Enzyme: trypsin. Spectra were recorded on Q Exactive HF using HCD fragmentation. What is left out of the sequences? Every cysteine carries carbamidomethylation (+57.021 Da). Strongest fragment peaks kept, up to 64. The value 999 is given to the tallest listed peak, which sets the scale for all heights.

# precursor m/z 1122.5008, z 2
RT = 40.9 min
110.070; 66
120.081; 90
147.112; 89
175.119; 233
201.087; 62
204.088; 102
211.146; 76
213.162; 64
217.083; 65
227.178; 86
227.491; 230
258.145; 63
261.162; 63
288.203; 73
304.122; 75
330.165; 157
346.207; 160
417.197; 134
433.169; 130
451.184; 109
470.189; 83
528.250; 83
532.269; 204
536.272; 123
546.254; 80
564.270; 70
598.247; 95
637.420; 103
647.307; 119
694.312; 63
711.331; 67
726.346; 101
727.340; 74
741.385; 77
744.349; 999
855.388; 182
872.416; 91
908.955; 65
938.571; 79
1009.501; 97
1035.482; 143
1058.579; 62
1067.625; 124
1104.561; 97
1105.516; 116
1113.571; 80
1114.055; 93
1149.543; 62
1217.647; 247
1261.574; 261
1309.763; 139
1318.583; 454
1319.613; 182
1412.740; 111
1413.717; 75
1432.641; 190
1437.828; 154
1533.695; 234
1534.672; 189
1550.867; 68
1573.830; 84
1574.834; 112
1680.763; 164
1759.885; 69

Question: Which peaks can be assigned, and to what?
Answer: F immonium at 120.081 | y1 at 147.112 | internal-EA at 201.087 | internal-SE at 217.083 | y2-NH3 at 258.145 | internal-LF at 261.162 | internal-SEL at 330.165 | y3 at 346.207 | internal-SSEL at 417.197 | b4-H2O at 433.169 | b4 at 451.184 | internal-PDGEA at 470.189 | y5 at 532.269 | a5 at 536.272 | b5-H2O at 546.254 | b5 at 564.270 | internal-PDGEAQ at 598.247 | y6 at 647.307 | b6 at 711.331 | y7-H2O at 726.346 | y7-NH3 at 727.340 | y7 at 744.349 | y8-NH3 at 855.388 | y8 at 872.416 | y9 at 1035.482 | y11 at 1261.574 | y12 at 1318.583 | y13 at 1432.641 | y14 at 1533.695 | y15 at 1680.763

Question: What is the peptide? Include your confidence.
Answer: FSSELFTNGPEYQPDGEAQK (prob. 0.99)

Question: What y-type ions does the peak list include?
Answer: y1, y3, y5, y6, y7, y8, y9, y11, y12, y13, y14 and y15.

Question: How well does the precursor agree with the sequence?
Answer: -6.6 ppm, based on a calculated m/z of 1122.5082.

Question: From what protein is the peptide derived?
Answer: Calcium-activated chloride channel regulator 2 (CLCA2, A0A3Q1LZW2), residues 918 to 937.

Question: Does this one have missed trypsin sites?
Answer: None.